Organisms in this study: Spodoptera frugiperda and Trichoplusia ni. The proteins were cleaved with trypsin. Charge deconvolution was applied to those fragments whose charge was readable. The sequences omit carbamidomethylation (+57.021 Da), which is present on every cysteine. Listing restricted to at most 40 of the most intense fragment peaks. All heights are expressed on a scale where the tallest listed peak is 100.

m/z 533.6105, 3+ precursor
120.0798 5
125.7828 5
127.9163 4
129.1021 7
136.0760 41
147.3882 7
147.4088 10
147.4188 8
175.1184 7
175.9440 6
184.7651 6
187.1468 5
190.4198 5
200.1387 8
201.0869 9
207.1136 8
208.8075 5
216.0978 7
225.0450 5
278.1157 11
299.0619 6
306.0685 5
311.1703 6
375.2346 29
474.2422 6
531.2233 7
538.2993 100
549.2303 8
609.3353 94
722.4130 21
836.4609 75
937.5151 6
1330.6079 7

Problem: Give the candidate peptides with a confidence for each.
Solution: EAAYNITNLAYSIR
Conf.: very high, 99%

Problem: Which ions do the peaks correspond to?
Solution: 538.2993: y4, 609.3353: y5, 836.4609: y7, 136.0760: imm Y, 375.2346: y3, 722.4130: y6, 278.1157: int. YN, 201.0869: b2, 549.2303: b5, 216.0978: int. TN, 531.2233: b5-H2O, 175.1184: y1, 937.5151: y8